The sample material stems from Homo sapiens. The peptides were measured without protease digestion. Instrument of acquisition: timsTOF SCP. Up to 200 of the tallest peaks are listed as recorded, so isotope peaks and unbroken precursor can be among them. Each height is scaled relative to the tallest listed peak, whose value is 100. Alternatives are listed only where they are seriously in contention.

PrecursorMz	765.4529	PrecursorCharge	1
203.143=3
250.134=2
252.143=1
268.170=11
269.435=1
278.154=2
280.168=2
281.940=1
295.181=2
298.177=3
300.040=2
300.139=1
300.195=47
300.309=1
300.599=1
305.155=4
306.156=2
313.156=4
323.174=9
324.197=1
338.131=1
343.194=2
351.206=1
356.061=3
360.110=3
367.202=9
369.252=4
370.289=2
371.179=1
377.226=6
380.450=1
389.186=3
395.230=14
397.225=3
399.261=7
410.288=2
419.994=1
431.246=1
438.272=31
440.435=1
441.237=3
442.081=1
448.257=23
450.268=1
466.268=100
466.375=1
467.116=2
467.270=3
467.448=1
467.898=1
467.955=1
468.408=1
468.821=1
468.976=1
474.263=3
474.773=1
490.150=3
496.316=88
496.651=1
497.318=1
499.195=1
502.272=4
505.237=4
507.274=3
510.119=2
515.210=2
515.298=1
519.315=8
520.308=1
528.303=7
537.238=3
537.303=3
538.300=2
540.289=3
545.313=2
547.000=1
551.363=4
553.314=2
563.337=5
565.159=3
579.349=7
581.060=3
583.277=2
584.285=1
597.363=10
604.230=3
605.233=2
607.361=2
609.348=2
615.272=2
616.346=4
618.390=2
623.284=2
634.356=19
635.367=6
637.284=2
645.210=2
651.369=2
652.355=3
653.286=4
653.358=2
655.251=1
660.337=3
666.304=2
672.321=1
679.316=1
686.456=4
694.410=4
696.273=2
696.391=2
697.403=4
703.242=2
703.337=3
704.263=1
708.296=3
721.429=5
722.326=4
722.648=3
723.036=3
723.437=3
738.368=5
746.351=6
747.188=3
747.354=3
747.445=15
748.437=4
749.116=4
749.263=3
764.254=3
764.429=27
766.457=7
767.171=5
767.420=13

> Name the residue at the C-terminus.
Leucine or isoleucine (L/I)

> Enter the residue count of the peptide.
A total of 8 residues.

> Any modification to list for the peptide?
Modifications to report: none.

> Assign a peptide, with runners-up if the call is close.
APTPVPAL
Probability correct: 0.99

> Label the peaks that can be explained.
203.143: y2, 300.195: y3, 399.261: y4, 496.316: y5, 597.363: y6, 694.410: y7, 367.202: b4, 466.268: b5, 563.337: b6, 634.356: b7, 579.349: y6-H2O, 448.257: b5-H2O, 545.313: b6-H2O, 616.346: b7-H2O, 438.272: a5, 747.445: p-H2O, 748.437: p-NH3, 268.170: VPA internal, 280.168: TPV-H2O internal, 298.177: TPV internal, 395.230: PTPV internal, 467.270: b5 isotope, 497.318: y5 isotope, 635.367: b7 isotope

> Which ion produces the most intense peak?
The signal at m/z 466.268 is annotated b5: the first 5 residues (APTPV), charge 1+.

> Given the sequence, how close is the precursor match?
The calculated m/z equals 765.4505; accordingly, the error equals +3.1 ppm.

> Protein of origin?
UV excision repair protein RAD23 homolog B (RAD23B, P54727), residues 110 to 117.

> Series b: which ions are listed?
b4, b5, b6 and b7.